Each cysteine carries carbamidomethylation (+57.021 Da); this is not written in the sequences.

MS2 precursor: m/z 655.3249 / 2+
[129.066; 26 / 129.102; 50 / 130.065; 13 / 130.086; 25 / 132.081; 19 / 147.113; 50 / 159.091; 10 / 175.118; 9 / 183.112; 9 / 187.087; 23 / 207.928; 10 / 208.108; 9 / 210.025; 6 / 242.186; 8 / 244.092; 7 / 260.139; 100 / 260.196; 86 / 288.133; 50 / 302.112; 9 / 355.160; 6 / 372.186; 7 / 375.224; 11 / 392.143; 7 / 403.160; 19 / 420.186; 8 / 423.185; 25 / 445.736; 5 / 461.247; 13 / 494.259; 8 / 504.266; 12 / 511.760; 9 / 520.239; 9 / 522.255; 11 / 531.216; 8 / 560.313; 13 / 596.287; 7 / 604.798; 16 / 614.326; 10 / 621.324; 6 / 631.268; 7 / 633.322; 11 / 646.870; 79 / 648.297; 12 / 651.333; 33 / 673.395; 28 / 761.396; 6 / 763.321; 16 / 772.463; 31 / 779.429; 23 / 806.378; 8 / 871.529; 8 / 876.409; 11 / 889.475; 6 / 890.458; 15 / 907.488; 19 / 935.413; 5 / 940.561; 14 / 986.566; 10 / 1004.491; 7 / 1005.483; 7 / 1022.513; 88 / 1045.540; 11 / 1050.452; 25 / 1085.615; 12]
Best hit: TWDQKFEDLK
Probability: 0.99
PTMs: none | Molecular formula: C60H88N14O19 | Precursor error: +0.2 ppm | Intensity explained: 62% | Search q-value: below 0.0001 | Stretches of unproven order: none
Ion assignments: 129.102 -> y1-H2O | 130.086 -> y1-NH3 | 147.113 -> y1 | 159.091 -> Imm-W | 242.186 -> y2-H2O | 244.092 -> internal DQ | 260.139 -> a2 | 260.196 -> y2 | 288.133 -> b2 | 302.112 -> internal WD | 372.186 -> internal DQK | 375.224 -> y3 | 392.143 -> internal FED | 403.160 -> b3 | 445.736 -> y7-NH3++ | 504.266 -> y4 | 511.760 -> y8++ | 520.239 -> internal KFED | 531.216 -> b4 | 596.287 -> y9-NH3++ | 604.798 -> y9++ | 633.322 -> y5-H2O | 651.333 -> y5 | 779.429 -> y6 | 806.378 -> b6 | 889.475 -> y7-H2O | 890.458 -> y7-NH3 | 907.488 -> y7 | 935.413 -> b7 | 1004.491 -> y8-H2O | 1005.483 -> y8-NH3 | 1022.513 -> y8 | 1050.452 -> b8
Apparently also in the isolation window: QPVDVVLVGTQR (2+, m/z 655.88): 175.118 -> y1 | 461.247 -> y4 | 560.313 -> y5 | 673.395 -> y6 | 772.463 -> y7 | 871.529 -> y8 | 986.566 -> y9

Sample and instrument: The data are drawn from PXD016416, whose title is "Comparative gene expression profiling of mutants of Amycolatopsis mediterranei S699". The sample material stems from Amycolatopsis mediterranei S699. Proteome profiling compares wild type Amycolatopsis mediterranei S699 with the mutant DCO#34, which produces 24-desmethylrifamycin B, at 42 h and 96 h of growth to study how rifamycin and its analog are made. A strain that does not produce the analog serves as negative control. Conditions of this sample: material: cells. Proteins were proteolysed with trypsin. Spectra were acquired on Q Exactive.